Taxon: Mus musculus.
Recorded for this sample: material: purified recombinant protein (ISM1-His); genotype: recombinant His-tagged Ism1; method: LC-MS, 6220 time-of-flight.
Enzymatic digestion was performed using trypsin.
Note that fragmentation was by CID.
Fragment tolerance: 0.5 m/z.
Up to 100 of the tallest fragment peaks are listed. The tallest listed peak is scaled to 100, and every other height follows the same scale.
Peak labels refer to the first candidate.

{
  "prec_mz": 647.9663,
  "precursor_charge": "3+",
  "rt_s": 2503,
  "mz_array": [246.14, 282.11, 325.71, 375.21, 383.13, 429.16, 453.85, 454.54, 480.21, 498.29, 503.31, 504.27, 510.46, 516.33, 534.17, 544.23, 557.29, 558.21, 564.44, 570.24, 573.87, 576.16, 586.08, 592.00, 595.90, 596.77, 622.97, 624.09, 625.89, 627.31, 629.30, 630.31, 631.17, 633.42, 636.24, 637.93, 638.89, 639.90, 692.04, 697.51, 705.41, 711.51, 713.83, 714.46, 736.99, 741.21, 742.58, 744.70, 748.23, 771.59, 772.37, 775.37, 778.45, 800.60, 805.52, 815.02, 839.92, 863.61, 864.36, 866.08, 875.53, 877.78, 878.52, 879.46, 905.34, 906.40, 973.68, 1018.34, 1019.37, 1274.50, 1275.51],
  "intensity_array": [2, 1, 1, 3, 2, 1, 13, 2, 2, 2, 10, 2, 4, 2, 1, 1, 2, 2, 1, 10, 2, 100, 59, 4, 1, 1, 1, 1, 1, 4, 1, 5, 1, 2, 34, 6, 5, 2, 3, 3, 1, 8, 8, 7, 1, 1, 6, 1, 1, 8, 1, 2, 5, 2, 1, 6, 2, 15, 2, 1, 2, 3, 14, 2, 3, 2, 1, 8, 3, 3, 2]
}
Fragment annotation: y3 at 375.21 | y4 at 503.31 | y6 at 778.45 | y8++ at 510.46 | y9++ at 592.00 | y11++ at 713.83 | y12++ at 771.59 | y13++ at 815.02 | y14++ at 863.61 | y14+++ at 576.16 | b5 at 516.33 | y14-H2O+++ at 570.24 | b6-H2O at 627.31 | b8-H2O at 905.34 | b9-H2O at 1018.34 | b10-H2O++ at 573.87 | b11-H2O at 1274.50 | b11-H2O++ at 637.93 | b12-H2O++ at 711.51 | b13-H2O++ at 775.37 | b14-H2O++ at 839.92 | y4 13C at 504.27 | b9-H2O 13C at 1019.37 | b11-H2O 13C at 1275.51
Rank 1: ESPSDEDYIKQFQEAR (99%)
Modifications: none
Elemental formula: C83H124N22O32
Mass error: +1.0 ppm
Backbone bonds with an ion: 9 of 15
Neutral mass: 1940.877 Da
Termini: one end was not made by the enzyme
Residues the ladder does not order: E1-S2, E6-D7, I9-K10, Q11-F12, E14-R16